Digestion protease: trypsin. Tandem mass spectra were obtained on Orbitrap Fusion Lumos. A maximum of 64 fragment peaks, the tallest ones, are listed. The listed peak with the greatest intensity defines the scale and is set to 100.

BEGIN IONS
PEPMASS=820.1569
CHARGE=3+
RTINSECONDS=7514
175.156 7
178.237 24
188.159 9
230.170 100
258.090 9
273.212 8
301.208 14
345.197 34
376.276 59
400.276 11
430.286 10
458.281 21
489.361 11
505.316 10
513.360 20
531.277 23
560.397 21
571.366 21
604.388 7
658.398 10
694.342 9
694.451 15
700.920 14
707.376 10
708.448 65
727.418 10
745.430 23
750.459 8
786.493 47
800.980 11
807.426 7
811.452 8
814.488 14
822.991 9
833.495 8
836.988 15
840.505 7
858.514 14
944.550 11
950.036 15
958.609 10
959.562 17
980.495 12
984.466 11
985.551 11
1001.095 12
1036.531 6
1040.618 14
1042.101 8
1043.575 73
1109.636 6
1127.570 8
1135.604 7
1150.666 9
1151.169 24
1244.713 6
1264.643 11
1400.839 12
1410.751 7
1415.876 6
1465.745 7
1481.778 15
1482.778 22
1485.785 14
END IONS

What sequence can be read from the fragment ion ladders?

For precursor m/z 820.1569 and charge 3+: neutral mass 2457.449 Da.

y-ion series, C-terminus onward, starting at 19.018 (water plus a proton):
y1 376.276: +357.258 = K(+229.16)
y2 489.361: +113.085 = L/I
y3 560.397: +71.036 = A
y5 786.493: +226.096 = a mass that would fit E + P
y7 1043.575: +257.082 = a mass that would fit C(+57.02) + P, or E + Q
y8 1400.839: +357.264 = K(+229.16)
Between the last y ion and the whole peptide (MH+): 1057.62 = an open gap

b series, read from the N-terminus, starting from a proton (1.007):
b1 345.197: +344.190 = D with the terminal +229.16
b2 458.281: +113.084 = L/I
b3 571.366: +113.085 = L/I
b4 658.398: +87.032 = S
b5 745.430: +87.032 = S
b6 858.514: +113.084 = L/I
b7 959.562: +101.048 = T
b9 1415.876: +456.314 = a mass that would fit K(+229.16) + V

Across the two ladders, b 959.562 to the complement of y 1400.839: 99.06 = V

Combined: (tmt)-DLLSSLTVK(tmt)<gap 257.082><gap 226.096>ALK(tmt). These steps give only the mass of each gap. Mass does not tell L from I, so L stands for either.

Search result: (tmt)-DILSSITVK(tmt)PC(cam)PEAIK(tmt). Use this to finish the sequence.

PC(cam) weighs 257.083, for the gap of 257.082.
PE weighs 226.095, for the gap of 226.096.
The whole peptide comes to 2457.449 Da, against 2457.449 measured.

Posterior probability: 0.99
Peak annotations: 376.276 y1 +K(tmt) | 489.361 y2 +I | 560.397 y3 +A | 786.493 y5 +PE | 1043.575 y7 +PC(cam) | 1400.839 y8 +K(tmt) | 700.920 y8²⁺ | 750.459 y9²⁺ +V | 800.980 y10²⁺ +T | 944.550 y13²⁺ +SSI | 1001.095 y14²⁺ +L | 345.197 b1 +(tmt)-D | 458.281 b2 +I | 571.366 b3 +L | 658.398 b4 +S | 745.430 b5 +S | 858.514 b6 +I | 959.562 b7 +T | 1415.876 b9 +VK(tmt) | 708.448 b9²⁺ | 836.988 b11²⁺ +PC(cam) | 950.036 b13²⁺ +PE | 985.551 b14²⁺ +A | 1042.101 b15²⁺ +I | 727.418 b5-H2O | 840.505 b6-H2O | 1040.618 b8-H2O | 430.286 a2 | 814.488 precursor-NH3³⁺ | 258.090 int PC(cam) | 230.170 whole tag